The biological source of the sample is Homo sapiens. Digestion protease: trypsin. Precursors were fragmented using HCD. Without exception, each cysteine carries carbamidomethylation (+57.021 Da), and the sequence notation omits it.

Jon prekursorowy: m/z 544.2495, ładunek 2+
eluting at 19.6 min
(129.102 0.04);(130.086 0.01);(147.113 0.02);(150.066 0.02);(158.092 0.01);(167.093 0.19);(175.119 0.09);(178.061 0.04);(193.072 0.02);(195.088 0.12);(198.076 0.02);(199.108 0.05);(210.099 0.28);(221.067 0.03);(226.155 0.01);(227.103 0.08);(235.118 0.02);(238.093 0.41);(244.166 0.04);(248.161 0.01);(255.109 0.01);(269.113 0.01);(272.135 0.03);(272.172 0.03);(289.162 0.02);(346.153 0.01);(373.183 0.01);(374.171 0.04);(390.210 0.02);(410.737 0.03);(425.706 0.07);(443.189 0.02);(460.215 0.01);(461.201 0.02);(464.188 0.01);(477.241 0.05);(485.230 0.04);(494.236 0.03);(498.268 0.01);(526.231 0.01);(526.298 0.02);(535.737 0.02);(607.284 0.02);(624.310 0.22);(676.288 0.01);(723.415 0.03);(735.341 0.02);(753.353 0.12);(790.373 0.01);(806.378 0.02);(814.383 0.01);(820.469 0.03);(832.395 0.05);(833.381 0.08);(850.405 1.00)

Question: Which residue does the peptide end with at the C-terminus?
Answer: Arginine [R].

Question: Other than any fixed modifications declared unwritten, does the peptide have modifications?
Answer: Yes. The peptide carries the following: carbamylation on the N-terminus.

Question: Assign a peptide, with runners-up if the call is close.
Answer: {"(carb)-GHPEFSTNR": "firm, 99%"}

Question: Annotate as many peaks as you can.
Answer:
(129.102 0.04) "n/a";(130.086 0.01) "n/a";(147.113 0.02) "n/a";(150.066 0.02) "n/a";(158.092 0.01) "y1-NH3+";(167.093 0.19) "n/a";(175.119 0.09) "y1+";(178.061 0.04) "n/a";(193.072 0.02) "n/a";(195.088 0.12) "n/a";(198.076 0.02) "n/a";(199.108 0.05) "int(PE-CO)";(210.099 0.28) "a2+";(221.067 0.03) "n/a";(226.155 0.01) "n/a";(227.103 0.08) "int(PE)";(235.118 0.02) "int(HP)";(238.093 0.41) "b2+";(244.166 0.04) "n/a";(248.161 0.01) "n/a";(255.109 0.01) "n/a";(269.113 0.01) "n/a";(272.135 0.03) "y2-NH3+";(272.172 0.03) "n/a";(289.162 0.02) "y2+";(346.153 0.01) "n/a";(373.183 0.01) "y3-NH3+";(374.171 0.04) "int(PEF)";(390.210 0.02) "y3+";(410.737 0.03) "n/a";(425.706 0.07) "y7++";(443.189 0.02) "n/a";(460.215 0.01) "y4-NH3+";(461.201 0.02) "int(PEFS)";(464.188 0.01) "b4+";(477.241 0.05) "y4+";(485.230 0.04) "y8-H2O++";(494.236 0.03) "y8++";(498.268 0.01) "n/a";(526.231 0.01) "n/a";(526.298 0.02) "n/a";(535.737 0.02) "precursor-NH3++";(607.284 0.02) "y5-NH3+";(624.310 0.22) "y5+";(676.288 0.01) "n/a";(723.415 0.03) "n/a";(735.341 0.02) "y6-H2O+";(753.353 0.12) "y6+";(790.373 0.01) "n/a";(806.378 0.02) "n/a";(814.383 0.01) "n/a";(820.469 0.03) "n/a";(832.395 0.05) "y7-H2O+";(833.381 0.08) "y7-NH3+";(850.405 1.00) "y7+"